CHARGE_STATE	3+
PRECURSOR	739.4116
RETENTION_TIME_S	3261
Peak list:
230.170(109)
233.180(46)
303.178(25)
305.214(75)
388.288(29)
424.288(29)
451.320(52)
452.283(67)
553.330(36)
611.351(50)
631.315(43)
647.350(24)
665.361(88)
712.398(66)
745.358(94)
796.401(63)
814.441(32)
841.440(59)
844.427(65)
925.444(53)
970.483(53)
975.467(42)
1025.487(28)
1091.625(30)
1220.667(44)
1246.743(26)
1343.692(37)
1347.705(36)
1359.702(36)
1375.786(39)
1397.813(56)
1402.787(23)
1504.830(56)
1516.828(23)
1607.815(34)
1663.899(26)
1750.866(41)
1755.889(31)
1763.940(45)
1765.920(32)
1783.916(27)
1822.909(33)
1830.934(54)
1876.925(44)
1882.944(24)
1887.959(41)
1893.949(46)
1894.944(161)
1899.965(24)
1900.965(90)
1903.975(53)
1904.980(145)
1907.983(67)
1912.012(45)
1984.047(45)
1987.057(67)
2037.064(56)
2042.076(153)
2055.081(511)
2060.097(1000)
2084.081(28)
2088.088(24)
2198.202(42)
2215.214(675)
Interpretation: (+304.21)-FTFNK(+304.21)EETC(+57.02)K(+304.21)
Confidence: strong, 90%
Also possible: none close
Molecular formula: C81[13C]21H161N17[15N]6O28S
Precursor error: +0.0 ppm
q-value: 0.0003
Fragment matches:
ion	m/z
intact tag	305.214
a1	424.288
y1	451.320
b1	452.283
b2	553.330
y2	611.351
y3	712.398
b4	814.441
y4	841.440
y5	970.483
b5	1246.743
b6	1375.786
y6	1402.787
b7	1504.830
y7	1516.828
y8	1663.899
b9	1765.920

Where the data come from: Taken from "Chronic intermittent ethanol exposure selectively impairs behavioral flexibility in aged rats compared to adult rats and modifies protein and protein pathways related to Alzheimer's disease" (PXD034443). The biological source of the sample is Rattus norvegicus. Hippocampus homogenized in 8 M urea/HEPES by sonication, reduced with TCEP, alkylated with iodoacetamide, trypsin digested; TMTpro labelled, fractionated, phosphopeptides enriched for phospho runs; analysed on Q Exactive HF. The sample: material: hippocampus; time: young adult (8 weeks old at start); tmt mix: ethanol gavage and water gavage rats; fraction: 15. The enzyme used for digestion was trypsin. Data acquired on Q Exactive HF.